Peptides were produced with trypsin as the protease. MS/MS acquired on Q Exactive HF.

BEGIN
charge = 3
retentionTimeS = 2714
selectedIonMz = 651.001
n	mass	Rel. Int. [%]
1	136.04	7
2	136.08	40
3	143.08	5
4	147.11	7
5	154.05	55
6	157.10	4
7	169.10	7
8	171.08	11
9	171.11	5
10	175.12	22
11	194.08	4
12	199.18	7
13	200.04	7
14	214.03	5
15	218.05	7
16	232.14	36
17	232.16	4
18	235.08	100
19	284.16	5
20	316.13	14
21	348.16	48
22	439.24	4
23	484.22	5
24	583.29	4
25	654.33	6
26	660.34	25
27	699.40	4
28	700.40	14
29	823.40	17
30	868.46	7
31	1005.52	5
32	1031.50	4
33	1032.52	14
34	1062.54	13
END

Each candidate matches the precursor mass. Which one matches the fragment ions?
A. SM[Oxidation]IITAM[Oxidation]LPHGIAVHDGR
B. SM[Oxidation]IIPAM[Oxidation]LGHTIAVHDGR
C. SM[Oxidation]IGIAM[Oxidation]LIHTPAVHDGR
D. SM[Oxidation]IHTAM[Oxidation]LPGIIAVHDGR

B
For the b and y ions, the match counts are 7 for A, 10 for B, 7 for C and 7 for D.

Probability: 0.99
Assignments: internal PA (169.10) | b(2)-CH4SO (171.08) | internal LG (171.11) | y(1) (175.12) | y(2) (232.14) | b(2) (235.08) | b(3)-CH4SO (284.16) | internal PAM[Oxidation] (316.13) | b(3) (348.16) | y(4) (484.22) | y(5) (583.29) | y(6) (654.33) | y(8) (868.46) | y(9) (1005.52) | y(10) (1062.54)